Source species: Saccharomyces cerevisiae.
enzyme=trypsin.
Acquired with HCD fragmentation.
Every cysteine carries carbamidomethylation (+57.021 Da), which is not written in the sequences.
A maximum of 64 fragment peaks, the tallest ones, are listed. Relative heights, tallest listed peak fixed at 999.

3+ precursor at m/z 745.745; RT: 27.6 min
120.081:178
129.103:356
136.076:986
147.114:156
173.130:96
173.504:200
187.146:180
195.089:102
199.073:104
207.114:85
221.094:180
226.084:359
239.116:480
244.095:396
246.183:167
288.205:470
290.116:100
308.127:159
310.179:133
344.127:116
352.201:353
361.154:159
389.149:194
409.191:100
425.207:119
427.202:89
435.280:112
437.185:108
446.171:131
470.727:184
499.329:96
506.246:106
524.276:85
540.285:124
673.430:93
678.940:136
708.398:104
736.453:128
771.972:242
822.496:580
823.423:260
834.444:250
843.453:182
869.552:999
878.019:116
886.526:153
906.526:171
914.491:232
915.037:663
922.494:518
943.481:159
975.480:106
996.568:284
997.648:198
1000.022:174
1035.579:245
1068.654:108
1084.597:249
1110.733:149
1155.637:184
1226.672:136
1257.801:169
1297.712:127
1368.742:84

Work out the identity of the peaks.
  147.11 y1
  246.18 y2
  673.43 y6
  869.55 y8
  435.28 y8++
  997.65 y9
  499.33 y9++
  1110.73 y10
  1257.80 y11
  678.94 y12++
  736.45 y13++
  771.97 y14++
  822.50 y15++
  886.53 y16++
  915.04 y17++
  996.57 y18++
  244.10 b2
  129.10 y1-H2O
  878.02 y16-NH3++
  906.53 y17-NH3++
  226.08 b2-H2O
  389.15 b3-H2O
  446.17 b4-H2O
  221.09 internal-YG
  120.08 imm. F
  136.08 imm. Y

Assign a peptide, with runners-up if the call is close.
ENYGQTADVFLKPVINSIVK
Chance of being right: 99%

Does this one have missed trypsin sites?
It has none.

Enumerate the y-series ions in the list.
y1, y2, y6, y8, y9, y10, y11, y12, y13, y14, y15, y16, y17 and y18.

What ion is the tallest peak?
The signal at m/z 869.552 corresponds to y8, namely the last 8 residues (PVINSIVK), charge 1+.